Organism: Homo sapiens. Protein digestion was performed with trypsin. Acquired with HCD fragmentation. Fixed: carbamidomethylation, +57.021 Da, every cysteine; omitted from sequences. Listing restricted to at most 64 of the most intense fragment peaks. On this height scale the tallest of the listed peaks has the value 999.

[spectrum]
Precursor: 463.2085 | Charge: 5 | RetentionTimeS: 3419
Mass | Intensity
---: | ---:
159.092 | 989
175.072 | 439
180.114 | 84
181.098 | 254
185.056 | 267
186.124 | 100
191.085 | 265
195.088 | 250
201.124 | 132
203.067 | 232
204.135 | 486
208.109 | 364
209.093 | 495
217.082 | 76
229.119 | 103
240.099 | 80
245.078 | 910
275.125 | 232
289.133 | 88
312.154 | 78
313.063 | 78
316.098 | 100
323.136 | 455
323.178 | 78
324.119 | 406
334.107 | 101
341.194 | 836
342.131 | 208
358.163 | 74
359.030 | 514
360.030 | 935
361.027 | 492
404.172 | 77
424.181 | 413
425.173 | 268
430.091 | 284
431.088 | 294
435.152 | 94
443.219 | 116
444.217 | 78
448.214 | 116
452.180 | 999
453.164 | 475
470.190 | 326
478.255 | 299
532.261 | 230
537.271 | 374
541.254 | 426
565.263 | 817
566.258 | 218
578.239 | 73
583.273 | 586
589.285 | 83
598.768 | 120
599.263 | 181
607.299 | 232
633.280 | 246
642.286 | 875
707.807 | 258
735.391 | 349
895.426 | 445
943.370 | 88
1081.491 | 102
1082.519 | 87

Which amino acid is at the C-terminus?
Residue: lysine (K).

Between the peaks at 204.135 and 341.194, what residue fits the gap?
The interval measures 137.059 and matches histidine (H), residue mass 137.059.

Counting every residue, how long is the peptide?
19 residues in total.

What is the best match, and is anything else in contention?
QPDELLDSMSDWCKEHHGK
Est. probability: 0.99

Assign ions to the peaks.
y2+ 204.135
y3+ 341.194
y4+ 478.255
y5+ 607.299
y6+ 735.391
y7+ 895.426
y7++ 448.214
y8++ 541.254
y9++ 598.768
y10++ 642.286
y11++ 707.807
b4+ 470.190
b5+ 583.273
y2-H2O+ 186.124
y5-H2O+ 589.285
y10-H2O++ 633.280
b2-H2O+ 208.109
b2-NH3+ 209.093
b3-H2O+ 323.136
b3-NH3+ 324.119
b4-H2O+ 452.180
b4-NH3+ 453.164
b5-H2O+ 565.263
int(DS-CO) 175.072
int(DS-H2O) 185.056
int(HG) 195.088
int(LD-CO) 201.124
int(DS) 203.067
int(DE-CO) 217.082
int(LD) 229.119
int(DE) 245.078
int(HH) 275.125
int(CK) 289.133
int(DSM-H2O) 316.098
int(DSM) 334.107
int(PDE) 342.131
int(DEL) 358.163
int(EHH) 404.172
int(KEHH) 532.261
immonium W 159.092

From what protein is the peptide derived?
Oligoribonuclease, mitochondrial (REXO2, Q9Y3B8), residues 85 to 103.

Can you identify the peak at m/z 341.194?
m/z 341.194 corresponds to y3+, i.e. the last 3 residues (HGK), charge 1+.

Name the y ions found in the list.
y2, y3, y4, y5, y6, y7, y8, y9, y10 and y11.

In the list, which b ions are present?
b4 and b5.